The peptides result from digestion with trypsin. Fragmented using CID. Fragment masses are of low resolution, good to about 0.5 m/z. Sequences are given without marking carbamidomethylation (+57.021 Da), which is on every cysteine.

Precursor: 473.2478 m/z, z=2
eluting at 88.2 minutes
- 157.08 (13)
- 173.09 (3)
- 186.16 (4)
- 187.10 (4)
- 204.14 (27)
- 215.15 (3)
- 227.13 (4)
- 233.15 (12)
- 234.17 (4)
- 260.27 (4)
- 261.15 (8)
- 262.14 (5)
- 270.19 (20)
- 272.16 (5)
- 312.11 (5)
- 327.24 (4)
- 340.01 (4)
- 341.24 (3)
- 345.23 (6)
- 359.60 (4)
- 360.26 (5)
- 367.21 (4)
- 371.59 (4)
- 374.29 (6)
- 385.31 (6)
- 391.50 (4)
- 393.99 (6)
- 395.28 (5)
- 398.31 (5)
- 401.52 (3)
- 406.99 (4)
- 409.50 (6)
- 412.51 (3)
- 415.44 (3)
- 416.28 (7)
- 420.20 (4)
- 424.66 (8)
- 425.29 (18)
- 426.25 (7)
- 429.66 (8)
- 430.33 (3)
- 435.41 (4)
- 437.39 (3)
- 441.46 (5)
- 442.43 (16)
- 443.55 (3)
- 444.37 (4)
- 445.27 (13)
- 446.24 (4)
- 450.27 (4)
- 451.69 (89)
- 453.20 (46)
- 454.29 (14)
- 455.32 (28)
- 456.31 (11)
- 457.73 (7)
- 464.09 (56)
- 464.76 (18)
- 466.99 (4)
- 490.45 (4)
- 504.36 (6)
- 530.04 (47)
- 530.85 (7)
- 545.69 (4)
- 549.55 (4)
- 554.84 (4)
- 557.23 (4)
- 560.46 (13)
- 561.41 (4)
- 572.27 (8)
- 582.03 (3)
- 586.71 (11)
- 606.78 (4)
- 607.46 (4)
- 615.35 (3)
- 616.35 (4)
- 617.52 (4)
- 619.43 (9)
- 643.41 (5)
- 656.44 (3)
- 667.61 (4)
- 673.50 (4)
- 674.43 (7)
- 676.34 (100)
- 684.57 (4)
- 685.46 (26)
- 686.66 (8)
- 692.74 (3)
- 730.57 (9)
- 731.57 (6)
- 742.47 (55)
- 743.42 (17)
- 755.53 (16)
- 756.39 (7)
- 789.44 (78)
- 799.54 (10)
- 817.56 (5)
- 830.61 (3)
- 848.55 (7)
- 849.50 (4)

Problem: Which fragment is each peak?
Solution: [(619.43, "y5"), (676.34, "y6"), (789.44, "y7"), (157.08, "b1"), (270.19, "b2"), (327.24, "b3"), (456.31, "b4"), (799.54, "b7"), (464.09, "parent-H2O 2+")]

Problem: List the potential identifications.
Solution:
1. (+43.01)-IIGEDIDK: 0.85
2. another sequence or form: 0.15

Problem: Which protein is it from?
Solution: Phosphoglucomutase (pgcA, P18159), residues 202 to 209.